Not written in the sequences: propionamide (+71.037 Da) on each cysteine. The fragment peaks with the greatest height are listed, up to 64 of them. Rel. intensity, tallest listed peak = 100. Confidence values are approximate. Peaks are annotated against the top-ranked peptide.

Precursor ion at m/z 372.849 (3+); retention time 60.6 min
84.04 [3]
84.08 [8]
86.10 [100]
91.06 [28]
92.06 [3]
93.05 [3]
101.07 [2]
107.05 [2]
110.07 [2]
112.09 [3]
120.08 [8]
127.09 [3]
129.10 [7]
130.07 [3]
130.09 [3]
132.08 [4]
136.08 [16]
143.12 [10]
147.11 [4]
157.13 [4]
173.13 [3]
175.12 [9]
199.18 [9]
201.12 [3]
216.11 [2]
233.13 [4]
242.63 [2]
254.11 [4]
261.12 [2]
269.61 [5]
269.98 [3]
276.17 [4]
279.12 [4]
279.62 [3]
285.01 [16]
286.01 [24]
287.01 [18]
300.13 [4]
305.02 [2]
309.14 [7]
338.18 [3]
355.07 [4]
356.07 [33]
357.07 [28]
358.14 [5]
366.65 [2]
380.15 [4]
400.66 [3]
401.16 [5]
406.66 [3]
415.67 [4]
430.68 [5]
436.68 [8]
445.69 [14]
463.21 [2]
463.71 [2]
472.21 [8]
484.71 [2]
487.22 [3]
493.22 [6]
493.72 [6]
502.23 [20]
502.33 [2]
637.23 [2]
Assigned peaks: 175.12: y1 +R | 338.18: y2 +Y | 366.65: y6++ | 445.69: y8++ +AS | 502.23: y9++ +L | 358.14: y6-NH3++ | 401.16: y7-H2O++ | 436.68: y8-H2O++ | 493.22: y9-H2O++ | 199.18: a2 | 86.10: L/I immonium | 112.09: R-NH3 immonium | 136.08: Y immonium | 493.72: y9-H2O++ isotope
Hits:
1. LLASDAGLYR, carrying a calcium ion in place of two protons (+37.947 Da) at an undetermined site | 0.50
Precursor neutral mass: 1115.525 Da

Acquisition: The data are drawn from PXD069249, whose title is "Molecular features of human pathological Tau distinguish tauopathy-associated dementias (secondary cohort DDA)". Sample species: Homo sapiens. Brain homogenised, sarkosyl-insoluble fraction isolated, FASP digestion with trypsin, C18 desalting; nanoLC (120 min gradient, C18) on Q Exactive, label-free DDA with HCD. Sample conditions: material: brain tissue, Brodmann area 39; extract: sarkosyl-insoluble fraction; clinical group: corticobasal degeneration. Proteins were cut into peptides with trypsin. Instrument = Q Exactive HF; fragmentation = HCD.